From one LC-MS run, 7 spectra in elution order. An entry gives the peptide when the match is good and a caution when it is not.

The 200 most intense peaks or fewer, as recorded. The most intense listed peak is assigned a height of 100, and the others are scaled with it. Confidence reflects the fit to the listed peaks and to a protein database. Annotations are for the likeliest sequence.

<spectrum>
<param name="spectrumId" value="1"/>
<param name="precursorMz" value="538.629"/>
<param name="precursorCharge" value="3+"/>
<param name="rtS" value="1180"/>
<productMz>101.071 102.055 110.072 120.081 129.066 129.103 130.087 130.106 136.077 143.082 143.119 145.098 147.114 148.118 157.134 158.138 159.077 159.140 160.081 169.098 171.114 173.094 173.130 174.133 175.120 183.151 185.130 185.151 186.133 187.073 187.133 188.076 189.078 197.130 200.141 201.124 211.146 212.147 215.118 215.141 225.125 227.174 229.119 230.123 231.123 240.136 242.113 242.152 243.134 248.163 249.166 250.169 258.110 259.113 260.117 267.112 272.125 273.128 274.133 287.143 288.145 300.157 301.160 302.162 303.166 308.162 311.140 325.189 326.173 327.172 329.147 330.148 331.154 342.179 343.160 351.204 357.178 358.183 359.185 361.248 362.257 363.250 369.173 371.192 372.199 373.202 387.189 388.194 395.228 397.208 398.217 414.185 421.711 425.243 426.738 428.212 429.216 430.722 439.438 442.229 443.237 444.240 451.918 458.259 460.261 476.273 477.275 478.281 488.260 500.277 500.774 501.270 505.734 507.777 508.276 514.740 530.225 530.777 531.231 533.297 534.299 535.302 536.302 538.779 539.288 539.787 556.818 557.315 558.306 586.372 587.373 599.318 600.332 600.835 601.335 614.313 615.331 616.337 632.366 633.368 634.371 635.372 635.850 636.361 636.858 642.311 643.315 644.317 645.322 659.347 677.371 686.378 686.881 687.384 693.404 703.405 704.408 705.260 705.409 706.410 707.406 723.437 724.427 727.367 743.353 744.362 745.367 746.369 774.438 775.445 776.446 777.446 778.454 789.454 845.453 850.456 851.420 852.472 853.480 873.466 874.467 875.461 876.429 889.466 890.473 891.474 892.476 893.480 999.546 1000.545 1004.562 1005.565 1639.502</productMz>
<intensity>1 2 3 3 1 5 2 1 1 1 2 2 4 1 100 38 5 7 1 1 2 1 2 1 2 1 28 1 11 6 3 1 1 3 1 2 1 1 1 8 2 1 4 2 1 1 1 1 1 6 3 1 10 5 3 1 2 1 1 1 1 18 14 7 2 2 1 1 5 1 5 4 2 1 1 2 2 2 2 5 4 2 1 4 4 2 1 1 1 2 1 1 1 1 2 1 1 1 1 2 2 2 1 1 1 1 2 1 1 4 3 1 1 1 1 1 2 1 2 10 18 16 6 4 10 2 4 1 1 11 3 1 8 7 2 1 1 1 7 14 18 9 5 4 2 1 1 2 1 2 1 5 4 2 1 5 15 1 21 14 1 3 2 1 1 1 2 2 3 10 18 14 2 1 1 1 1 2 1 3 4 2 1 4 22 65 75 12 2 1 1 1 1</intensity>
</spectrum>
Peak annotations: 102.055 (a1), 110.072 (Imm-H), 120.081 (Imm-F), 175.120 (y1), 215.141 (a2), 225.125 (b2-H2O), 243.134 (b2), 326.173 (b3-H2O), 397.208 (b4-H2O), 426.738 (y7(2+)), 500.277 (y8(2+)), 500.774 (y8(2+) iso1), 556.818 (y9(2+)), 557.315 (y9(2+) iso1), 586.372 (y5), 587.373 (y5 iso1), 600.332 (y10(2+)), 600.835 (y10(2+) iso1), 601.335 (y10(2+) iso2), 615.331 (b6), 635.850 (y11(2+)), 677.371 (y12-H2O(2+)), 686.378 (y12(2+)), 686.881 (y12(2+) iso1), 687.384 (y12(2+) iso2), 705.409 (y6-H2O), 706.410 (y6-H2O iso1), 723.437 (y6), 852.472 (y7), 853.480 (y7 iso1), 999.546 (y8), 1000.545 (y8 iso1)
Possible peptides:
1) ELTASLFEHPVSKR, 90%
PTMs: none | Calculated monoisotopic mass: 1612.8573 Da | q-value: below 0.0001 | Precursor neutral mass: 1612.865 Da
Probably co-isolated: AIDAAVGDLTK, 2+, precursor 537.30. Ions: 147.114 (y1), 185.130 (b2), 248.163 (y2), 300.157 (b3), 361.248 (y3), 371.192 (b4), 442.229 (b5), 476.273 (y4), 533.297 (y5), 632.366 (y6), 703.405 (y7), 774.438 (y8), 889.466 (y9)

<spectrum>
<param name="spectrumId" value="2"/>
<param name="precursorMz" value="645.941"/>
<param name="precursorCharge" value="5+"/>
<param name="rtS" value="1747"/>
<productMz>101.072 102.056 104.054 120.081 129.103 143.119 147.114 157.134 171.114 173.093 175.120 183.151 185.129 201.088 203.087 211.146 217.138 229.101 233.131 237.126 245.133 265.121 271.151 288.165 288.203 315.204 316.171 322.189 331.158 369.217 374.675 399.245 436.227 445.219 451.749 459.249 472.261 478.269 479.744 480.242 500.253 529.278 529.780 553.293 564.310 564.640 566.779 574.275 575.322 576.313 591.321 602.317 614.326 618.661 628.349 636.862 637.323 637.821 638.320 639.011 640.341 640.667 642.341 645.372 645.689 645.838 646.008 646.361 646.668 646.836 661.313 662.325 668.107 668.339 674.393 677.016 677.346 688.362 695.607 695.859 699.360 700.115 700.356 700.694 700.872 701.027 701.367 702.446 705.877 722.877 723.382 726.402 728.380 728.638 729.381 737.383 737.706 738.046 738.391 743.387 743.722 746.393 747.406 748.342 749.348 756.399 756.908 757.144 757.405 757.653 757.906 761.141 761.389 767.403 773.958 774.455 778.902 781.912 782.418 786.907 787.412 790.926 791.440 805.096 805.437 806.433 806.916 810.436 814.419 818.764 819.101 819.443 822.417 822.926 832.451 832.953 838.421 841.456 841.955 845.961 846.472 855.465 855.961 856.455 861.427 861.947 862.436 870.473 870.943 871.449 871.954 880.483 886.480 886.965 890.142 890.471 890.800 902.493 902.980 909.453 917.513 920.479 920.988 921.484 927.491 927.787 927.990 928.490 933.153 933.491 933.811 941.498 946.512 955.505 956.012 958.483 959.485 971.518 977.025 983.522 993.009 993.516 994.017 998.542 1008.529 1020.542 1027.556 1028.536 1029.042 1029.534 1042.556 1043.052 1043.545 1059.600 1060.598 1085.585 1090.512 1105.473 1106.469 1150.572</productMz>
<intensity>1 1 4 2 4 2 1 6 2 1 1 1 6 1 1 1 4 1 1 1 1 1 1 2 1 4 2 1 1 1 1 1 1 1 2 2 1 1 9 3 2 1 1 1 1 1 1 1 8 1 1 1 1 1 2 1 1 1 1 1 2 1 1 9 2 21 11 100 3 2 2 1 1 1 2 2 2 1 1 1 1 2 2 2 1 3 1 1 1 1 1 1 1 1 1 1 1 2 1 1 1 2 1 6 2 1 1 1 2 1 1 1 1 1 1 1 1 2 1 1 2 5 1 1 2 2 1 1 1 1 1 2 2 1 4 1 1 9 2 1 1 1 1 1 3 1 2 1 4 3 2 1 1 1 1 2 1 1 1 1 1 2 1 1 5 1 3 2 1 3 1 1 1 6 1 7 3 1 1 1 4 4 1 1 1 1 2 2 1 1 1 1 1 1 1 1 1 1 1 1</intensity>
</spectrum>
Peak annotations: 102.056 (Imm-E), 104.054 (Imm-M), 120.081 (Imm-F), 157.134 (a2), 175.120 (y1), 185.129 (b2), 316.171 (b3), 322.189 (y2), 331.158 (y5(2+)), 374.675 (y6(2+)), 459.249 (y3), 479.744 (y8(2+)), 480.242 (y8(2+) iso1), 529.278 (y9(2+)), 529.780 (y9(2+) iso1), 574.275 (y4), 642.341 (b12(2+)), 661.313 (y5), 748.342 (y6), 749.348 (y6 iso1), 818.764 (y22(3+)), 819.101 (y22(3+) iso1), 832.451 (b15-H2O(2+)), 832.953 (b15-H2O(2+) iso1), 841.456 (b15(2+)), 841.955 (b15(2+) iso1), 861.427 (y7), 862.436 (y7 iso1), 890.142 (y24(3+)), 890.471 (y24(3+) iso1), 890.800 (y24(3+) iso2), 933.153 (y25(3+)), 933.491 (b17-H2O(2+)), 958.483 (y8), 959.485 (y8 iso1), 1020.542 (y18(2+)), 1027.556 (b19(2+))
Possible peptides:
1) LAMIETLDNGKPIRETTGIDVPLSSDHFR, 99%
PTMs: none | Calculated monoisotopic mass: 3224.6500 Da | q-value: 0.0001 | Precursor neutral mass: 3224.669 Da
Probably co-isolated: AVLDKMEAQLRPVETPMVPYPAK, 4+, precursor 646.60. Ions: 147.114 (y1), 171.114 (b2), 315.204 (y3), 478.269 (y4), 575.322 (y5), 674.393 (y6), 787.412 (b7), 805.437 (y7), 902.493 (y8)

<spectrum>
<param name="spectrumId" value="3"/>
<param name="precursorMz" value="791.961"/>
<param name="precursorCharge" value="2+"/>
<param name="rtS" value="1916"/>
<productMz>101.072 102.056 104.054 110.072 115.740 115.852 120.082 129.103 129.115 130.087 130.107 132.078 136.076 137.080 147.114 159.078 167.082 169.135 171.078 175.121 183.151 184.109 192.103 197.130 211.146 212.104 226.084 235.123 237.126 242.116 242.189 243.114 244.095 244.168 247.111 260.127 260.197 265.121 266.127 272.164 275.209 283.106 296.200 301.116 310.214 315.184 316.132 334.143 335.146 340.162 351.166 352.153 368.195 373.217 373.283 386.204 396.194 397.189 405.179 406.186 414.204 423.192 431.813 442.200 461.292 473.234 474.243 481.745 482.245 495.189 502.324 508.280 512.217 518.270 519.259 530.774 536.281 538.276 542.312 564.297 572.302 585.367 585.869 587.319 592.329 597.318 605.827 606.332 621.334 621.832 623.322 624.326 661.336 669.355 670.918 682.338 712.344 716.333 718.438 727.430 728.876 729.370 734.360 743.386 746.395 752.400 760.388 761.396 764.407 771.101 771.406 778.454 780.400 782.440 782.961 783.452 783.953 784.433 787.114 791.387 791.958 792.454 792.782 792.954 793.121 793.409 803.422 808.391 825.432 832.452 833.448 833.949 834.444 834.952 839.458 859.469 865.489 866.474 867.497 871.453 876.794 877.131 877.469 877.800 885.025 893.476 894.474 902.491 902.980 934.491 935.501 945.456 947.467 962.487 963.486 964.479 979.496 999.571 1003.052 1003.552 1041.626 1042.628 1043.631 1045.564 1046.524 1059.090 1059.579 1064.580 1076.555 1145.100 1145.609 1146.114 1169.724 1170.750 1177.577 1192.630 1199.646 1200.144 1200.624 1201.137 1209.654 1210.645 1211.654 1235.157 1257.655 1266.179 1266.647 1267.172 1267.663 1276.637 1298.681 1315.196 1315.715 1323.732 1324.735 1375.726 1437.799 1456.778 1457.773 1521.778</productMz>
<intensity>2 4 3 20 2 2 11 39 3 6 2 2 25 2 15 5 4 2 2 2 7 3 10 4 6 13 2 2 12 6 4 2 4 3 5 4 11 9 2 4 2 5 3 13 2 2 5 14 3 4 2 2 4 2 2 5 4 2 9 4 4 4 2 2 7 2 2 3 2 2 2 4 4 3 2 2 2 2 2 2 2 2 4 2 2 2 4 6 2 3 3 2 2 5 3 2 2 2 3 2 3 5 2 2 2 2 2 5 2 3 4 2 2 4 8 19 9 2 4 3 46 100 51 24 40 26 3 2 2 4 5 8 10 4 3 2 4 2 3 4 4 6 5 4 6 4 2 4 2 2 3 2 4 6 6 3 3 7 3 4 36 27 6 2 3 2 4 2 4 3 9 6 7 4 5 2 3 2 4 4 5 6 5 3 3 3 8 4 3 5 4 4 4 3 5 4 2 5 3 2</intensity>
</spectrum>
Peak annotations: 102.056 (a1), 129.103 (y1-H2O), 130.087 (y1-NH3), 130.107 (y1-H2O iso1), 147.114 (y1), 226.084 (b2-H2O), 242.189 (y2-H2O), 244.095 (b2), 260.197 (y2), 283.106 (b3-H2O), 301.116 (b3), 373.283 (y3), 386.204 (a4), 396.194 (b4-H2O), 414.204 (b4), 502.324 (y4), 585.367 (y10(2+)), 597.318 (b11-NH3(2+)), 605.827 (b11(2+)), 606.332 (b11(2+) iso1), 621.334 (b6-H2O), 669.355 (int(PLSIEE)), 718.438 (y13-H2O(2+)), 727.430 (y13(2+)), 782.961 (prec-H2O(2+)), 783.452 (prec-NH3(2+)), 783.953 (prec-NH3(2+) iso1), 791.958 (prec(2+)), 839.458 (b8), 1041.626 (y9), 1042.628 (y9 iso1), 1043.631 (y9 iso2), 1064.580 (b10-NH3), 1169.724 (y10), 1192.630 (b11-H2O), 1210.645 (b11), 1211.654 (b11 iso1), 1323.732 (b12), 1324.735 (b12 iso1)
Possible peptides:
1) ENGLKPLSIEEILK, 99%
PTMs: none | Calculated monoisotopic mass: 1581.8978 Da | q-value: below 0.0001 | Precursor neutral mass: 1581.907 Da

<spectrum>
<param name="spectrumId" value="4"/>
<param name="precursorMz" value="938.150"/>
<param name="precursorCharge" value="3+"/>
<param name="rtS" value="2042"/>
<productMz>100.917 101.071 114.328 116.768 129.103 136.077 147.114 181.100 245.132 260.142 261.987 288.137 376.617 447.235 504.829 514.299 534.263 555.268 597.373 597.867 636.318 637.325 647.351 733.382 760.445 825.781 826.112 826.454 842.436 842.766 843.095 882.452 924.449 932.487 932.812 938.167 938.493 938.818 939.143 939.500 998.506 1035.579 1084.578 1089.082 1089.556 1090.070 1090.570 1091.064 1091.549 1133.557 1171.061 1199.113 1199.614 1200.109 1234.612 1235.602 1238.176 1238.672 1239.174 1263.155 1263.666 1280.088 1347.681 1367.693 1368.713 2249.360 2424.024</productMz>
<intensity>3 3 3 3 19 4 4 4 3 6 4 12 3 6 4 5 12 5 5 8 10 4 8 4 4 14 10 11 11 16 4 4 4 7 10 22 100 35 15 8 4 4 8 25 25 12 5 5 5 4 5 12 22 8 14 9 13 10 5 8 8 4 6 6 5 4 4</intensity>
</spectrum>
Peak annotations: 101.071 (Imm-Q), 136.077 (Imm-Y), 260.142 (a2), 288.137 (b2), 447.235 (y4), 534.263 (y5), 636.318 (b5), 637.325 (b5 iso1), 647.351 (y6), 733.382 (b12(2+)), 760.445 (y7), 842.436 (y22(3+)), 842.766 (y22(3+) iso1), 843.095 (y22(3+) iso2), 932.487 (prec-NH3(3+)), 1089.082 (y19(2+)), 1133.557 (y10), 1199.113 (y21(2+)), 1199.614 (y21(2+) iso1), 1200.109 (y21(2+) iso2), 1234.612 (y11), 1263.155 (y22(2+)), 1263.666 (y22(2+) iso1), 1347.681 (y12)
Possible peptides:
1) TWKGYPFETINKLTDEELISGSQR, 90%
PTMs: none | Calculated monoisotopic mass: 2811.4079 Da | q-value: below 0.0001 | Precursor neutral mass: 2811.428 Da

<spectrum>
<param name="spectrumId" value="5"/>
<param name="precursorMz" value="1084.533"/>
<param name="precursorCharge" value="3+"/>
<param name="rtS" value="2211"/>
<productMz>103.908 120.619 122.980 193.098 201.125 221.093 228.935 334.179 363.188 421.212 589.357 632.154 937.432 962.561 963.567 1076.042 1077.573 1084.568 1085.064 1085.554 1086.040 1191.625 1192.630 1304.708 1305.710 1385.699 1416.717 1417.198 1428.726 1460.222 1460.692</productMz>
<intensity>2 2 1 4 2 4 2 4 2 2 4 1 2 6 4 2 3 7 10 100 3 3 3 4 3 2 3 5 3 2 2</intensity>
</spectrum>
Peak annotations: 193.098 (a2), 201.125 (int(IS)), 221.093 (b2), 334.179 (b3), 363.188 (y3), 421.212 (b4), 589.357 (y5), 962.561 (y8), 963.567 (y8 iso1), 1077.573 (y9), 1191.625 (y10), 1192.630 (y10 iso1), 1304.708 (y11), 1305.710 (y11 iso1)
Possible peptides:
1) GYISPYM(ox)ITDTDKM(ox)EAVLNDPYILITDK, 90%
PTMs: oxidation on M7 and oxidation on M14 | Calculated monoisotopic mass: 3250.5665 Da | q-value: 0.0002 | Precursor neutral mass: 3250.577 Da

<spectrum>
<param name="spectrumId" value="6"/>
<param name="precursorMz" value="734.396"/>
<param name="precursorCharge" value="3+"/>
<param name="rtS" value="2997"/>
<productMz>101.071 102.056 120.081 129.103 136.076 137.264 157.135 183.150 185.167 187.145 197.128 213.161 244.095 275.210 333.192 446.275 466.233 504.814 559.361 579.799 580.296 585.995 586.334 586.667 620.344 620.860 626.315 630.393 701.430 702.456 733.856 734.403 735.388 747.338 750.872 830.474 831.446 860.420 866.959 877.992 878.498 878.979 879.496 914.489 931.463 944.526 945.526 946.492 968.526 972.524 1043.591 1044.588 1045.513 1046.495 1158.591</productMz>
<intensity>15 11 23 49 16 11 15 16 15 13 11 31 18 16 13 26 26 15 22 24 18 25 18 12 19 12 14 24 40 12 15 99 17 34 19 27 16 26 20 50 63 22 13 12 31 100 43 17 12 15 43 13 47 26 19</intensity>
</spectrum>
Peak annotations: 102.056 (Imm-E), 120.081 (Imm-F), 185.167 (int(LV-CO)), 213.161 (int(LV)), 244.095 (int(NE)), 333.192 (y3), 446.275 (y4), 559.361 (y5), 630.393 (y6), 701.430 (y7), 747.338 (b8), 830.474 (y8), 860.420 (b9), 931.463 (b10), 944.526 (y9), 945.526 (y9 iso1), 1043.591 (y10), 1044.588 (y10 iso1), 1045.513 (b11), 1158.591 (b12)
Possible peptides:
1) TPGFTGADLANLVNEAALLSAR, 99%
PTMs: none | Calculated monoisotopic mass: 2200.1488 Da | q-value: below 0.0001 | Precursor neutral mass: 2200.166 Da

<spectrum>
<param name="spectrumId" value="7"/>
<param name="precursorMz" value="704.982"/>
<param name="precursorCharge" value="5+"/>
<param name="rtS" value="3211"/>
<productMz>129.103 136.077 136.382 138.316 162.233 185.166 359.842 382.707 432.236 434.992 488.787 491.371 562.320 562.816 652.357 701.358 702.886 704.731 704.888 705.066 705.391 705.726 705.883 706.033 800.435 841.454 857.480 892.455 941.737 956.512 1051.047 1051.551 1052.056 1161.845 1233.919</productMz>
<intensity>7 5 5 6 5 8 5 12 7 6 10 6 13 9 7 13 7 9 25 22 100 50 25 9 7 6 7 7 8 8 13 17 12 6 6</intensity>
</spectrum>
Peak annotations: 136.077 (Imm-Y), 382.707 (b6(2+)), 432.236 (b7(2+)), 488.787 (b8(2+)), 562.320 (b9(2+)), 562.816 (b9(2+) iso1), 652.357 (b11-H2O(2+)), 1051.047 (y18(2+)), 1051.551 (y18(2+) iso1), 1052.056 (y18(2+) iso2)
Possible peptides:
1) RDLLEHVIFPTVPAELLDEHTKYFINPTGR, 60%
Precursor neutral mass: 3519.874 Da

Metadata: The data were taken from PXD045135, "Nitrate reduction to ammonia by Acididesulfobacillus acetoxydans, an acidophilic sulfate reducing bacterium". Organism: Acididesulfobacillus acetoxydans. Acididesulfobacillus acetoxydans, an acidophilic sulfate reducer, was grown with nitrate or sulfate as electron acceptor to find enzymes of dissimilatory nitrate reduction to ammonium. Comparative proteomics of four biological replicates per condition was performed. The sample: strain: DSM 29876; material: cells; medium: anoxic basal medium with glycerol and yeast extract; time: mid-exponential phase; treatment: nitrate as electron acceptor (20 mM nitrate). The digestion used trypsin. Recorded with HCD fragmentation (instrument: Orbitrap Exploris 480).